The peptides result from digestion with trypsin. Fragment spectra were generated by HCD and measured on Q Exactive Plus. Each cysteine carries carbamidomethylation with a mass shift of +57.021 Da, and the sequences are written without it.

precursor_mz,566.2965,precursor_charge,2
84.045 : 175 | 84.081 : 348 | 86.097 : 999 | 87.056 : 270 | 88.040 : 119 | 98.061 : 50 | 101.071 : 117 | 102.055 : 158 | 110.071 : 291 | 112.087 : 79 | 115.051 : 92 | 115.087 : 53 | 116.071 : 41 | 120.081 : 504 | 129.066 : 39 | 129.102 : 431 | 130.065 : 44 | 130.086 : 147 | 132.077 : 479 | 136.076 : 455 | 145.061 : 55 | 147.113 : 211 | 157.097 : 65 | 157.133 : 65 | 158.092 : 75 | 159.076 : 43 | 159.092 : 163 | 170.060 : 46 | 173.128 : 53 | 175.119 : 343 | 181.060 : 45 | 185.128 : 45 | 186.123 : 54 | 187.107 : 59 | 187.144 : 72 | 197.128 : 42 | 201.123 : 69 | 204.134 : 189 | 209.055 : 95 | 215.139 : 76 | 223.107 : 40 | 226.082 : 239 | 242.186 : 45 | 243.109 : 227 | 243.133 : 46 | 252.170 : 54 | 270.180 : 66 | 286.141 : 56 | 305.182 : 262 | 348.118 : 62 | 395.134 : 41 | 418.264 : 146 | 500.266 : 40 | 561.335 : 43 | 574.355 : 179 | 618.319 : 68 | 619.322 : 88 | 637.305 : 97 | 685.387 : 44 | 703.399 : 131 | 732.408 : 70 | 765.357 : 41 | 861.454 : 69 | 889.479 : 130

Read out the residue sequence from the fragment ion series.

The precursor at m/z 566.2965 with charge 2+ has a neutral mass of 1130.578 Da.

The y series is read from the C-terminus and starts from water plus a proton (19.018):
y1 147.113: +128.095 = K
y2 204.134: +57.021 = G
y3 305.182: +101.048 = T
y4 418.264: +113.082 = L/I
y ion 574.355: +156.091 = maybe R, or G + V; order not shown
y ion 703.399: +129.044 = E
y ion 889.479: +186.080 = W
The whole peptide (MH+) lies 242.11 above the last y ion, matching maybe E + L/I, or N + Q; order not shown

Putting the steps together: <242.11>WE<156.091>LTGK. This is not a full sequence. Mass does not tell L from I, so L stands for either.

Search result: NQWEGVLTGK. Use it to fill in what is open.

NQ weighs 242.102, for the gap of 242.11.
GV weighs 156.090, for the gap of 156.091.
Calculated mass 1130.572 Da; observed 1130.578 Da.

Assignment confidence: secure, 99%
Annotation: 84.045 -> Imm-E-H2O, 84.081 -> Imm-K-NH3, 86.097 -> Imm-L/I, 87.056 -> a1, 101.071 -> Imm-Q, 102.055 -> Imm-E, 129.102 -> y1-H2O, 130.086 -> y1-NH3, 147.113 -> y1, 159.092 -> Imm-W, 186.123 -> y2-H2O, 187.107 -> y2-NH3, 204.134 -> y2, 226.082 -> b2-NH3, 243.109 -> b2, 270.180 -> internal GVL, 286.141 -> internal EGV, 305.182 -> y3, 418.264 -> y4, 500.266 -> y9-H2O++, 574.355 -> y6, 685.387 -> y7-H2O, 703.399 -> y7, 889.479 -> y8